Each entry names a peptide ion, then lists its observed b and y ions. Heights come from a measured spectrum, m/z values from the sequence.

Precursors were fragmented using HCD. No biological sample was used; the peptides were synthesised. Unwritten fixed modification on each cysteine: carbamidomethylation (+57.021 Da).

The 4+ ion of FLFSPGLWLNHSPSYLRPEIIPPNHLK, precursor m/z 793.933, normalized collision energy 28
147.113 ... 4 [y1]
260.197 ... 2 [y2]
261.160 ... 41 [b2]
353.206 ... 2 [y6++]
397.256 ... 1 [y3]
408.228 ... 7 [b3]
495.260 ... 6 [b4]
666.702 ... 2 [y17+++]
704.716 ... 1 [y18+++]
705.039 ... 1 [b18+++]
705.404 ... 7 [y6]
804.438 ... 6 [y20+++]
842.132 ... 2 [y21+++]
855.793 ... 2 [b22+++]
861.139 ... 4 [y22+++]
887.504 ... 12 [y15++]
888.144 ... 11 [b23+++]
893.490 ... 51 [y23+++]
922.501 ... 25 [y24+++]
931.020 ... 8 [y16++]
971.524 ... 57 [y25+++]
971.845 ... 100 [b25+++]
999.550 ... 10 [y17++]
1009.219 ... 5 [y26+++]
1009.539 ... 6 [b26+++]
1056.571 ... 10 [y18++]
1113.113 ... 3 [y19++]
1157.668 ... 2 [y10]
1206.153 ... 3 [y20++]
1291.206 ... 1 [y22++]
1339.732 ... 1 [y23++]

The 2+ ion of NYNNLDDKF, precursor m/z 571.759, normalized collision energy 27
166.086 ... 15 [y1]
278.114 ... 37 [b2]
294.181 ... 12 [y2]
392.156 ... 9 [b3]
409.208 ... 18 [y3]
433.206 ... 2 [y7++]
514.738 ... 10 [y8++]
524.235 ... 26 [y4]
619.283 ... 8 [b5]
637.319 ... 16 [y5]
751.362 ... 29 [y6]
865.405 ... 100 [y7]
977.432 ... 2 [b8]
1028.468 ... 9 [y8]

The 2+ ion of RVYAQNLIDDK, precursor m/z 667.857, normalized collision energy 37
147.113 ... 39 [y1]
256.177 ... 4 [b2]
262.140 ... 78 [y2]
309.672 ... 8 [b5++]
366.693 ... 9 [b6++]
377.167 ... 42 [y3]
419.240 ... 14 [b3]
423.235 ... 4 [b7++]
490.277 ... 24 [b4]
603.335 ... 4 [y5]
618.336 ... 44 [b5]
717.378 ... 3 [y6]
732.379 ... 100 [b6]
845.463 ... 56 [b7]
916.473 ... 2 [y8]
958.547 ... 19 [b8]
1073.574 ... 45 [b9]
1188.601 ... 21 [b10]